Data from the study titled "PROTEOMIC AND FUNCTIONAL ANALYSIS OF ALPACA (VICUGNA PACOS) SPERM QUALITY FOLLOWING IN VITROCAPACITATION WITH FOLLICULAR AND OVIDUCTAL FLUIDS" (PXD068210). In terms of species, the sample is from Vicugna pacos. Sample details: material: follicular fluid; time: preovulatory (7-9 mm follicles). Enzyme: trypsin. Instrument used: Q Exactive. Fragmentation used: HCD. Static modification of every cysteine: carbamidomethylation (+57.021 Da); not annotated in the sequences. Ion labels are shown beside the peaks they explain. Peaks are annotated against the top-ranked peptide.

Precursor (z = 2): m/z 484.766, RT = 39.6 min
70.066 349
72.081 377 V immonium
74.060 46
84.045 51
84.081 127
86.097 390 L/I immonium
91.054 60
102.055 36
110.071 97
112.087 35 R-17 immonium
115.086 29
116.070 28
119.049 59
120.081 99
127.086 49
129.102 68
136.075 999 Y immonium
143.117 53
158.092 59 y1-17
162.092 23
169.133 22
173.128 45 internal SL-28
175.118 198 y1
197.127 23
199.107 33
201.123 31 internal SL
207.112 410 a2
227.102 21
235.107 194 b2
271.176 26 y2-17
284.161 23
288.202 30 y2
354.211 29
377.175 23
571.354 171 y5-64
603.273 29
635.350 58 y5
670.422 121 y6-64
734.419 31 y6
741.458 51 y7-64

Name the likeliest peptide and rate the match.
1. YAVSLM(+15.99)LR 0.95

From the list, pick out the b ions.
b2.